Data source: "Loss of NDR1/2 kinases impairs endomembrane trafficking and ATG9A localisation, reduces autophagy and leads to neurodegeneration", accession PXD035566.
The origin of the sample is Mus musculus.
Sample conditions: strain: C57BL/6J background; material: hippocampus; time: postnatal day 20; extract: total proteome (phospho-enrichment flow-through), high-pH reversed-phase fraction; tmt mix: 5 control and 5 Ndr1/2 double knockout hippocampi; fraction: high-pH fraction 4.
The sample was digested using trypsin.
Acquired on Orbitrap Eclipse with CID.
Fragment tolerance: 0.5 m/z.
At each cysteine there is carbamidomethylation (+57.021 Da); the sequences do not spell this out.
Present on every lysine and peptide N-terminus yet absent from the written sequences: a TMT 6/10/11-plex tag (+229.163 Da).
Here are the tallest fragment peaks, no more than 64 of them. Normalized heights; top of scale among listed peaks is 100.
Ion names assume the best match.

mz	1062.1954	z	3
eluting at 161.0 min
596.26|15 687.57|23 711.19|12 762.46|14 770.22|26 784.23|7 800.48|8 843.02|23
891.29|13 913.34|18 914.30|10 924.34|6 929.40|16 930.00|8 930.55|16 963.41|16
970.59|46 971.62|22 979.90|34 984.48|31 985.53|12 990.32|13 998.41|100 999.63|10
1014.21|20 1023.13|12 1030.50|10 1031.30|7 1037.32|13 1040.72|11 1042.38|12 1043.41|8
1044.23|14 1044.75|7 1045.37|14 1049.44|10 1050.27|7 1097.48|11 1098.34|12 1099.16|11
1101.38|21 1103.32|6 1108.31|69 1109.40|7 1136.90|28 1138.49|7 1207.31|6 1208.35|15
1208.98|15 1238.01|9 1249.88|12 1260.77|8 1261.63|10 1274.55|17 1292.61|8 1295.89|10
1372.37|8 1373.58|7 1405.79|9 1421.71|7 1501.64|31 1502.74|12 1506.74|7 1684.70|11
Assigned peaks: [(596.26, "y3"), (913.34, "y6"), (984.48, "y7"), (1097.48, "y8"), (963.41, "y15(2+)"), (1249.88, "y19(2+)"), (800.48, "b5"), (929.40, "b6"), (1042.38, "b7"), (1044.75, "b15(2+)"), (1101.38, "b16(2+)"), (1136.90, "b17(2+)"), (1238.01, "b19(2+)"), (1274.55, "y10-17"), (711.19, "y4 or y11(2+)"), (914.30, "y6 13C"), (985.53, "y7 13C"), (1043.41, "b7 13C")]
ID: NVEDIELW[+31.9898]LYEVEGHLASDDYGK
How sure: 90%
Modified residues: dioxidation on W8 | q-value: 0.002 | Organism: Mus musculus | Precursor neutral mass: 3183.564 Da | Residues whose order the peaks leave open: N1-D4, L9-H15, S18-D19, Y21-K23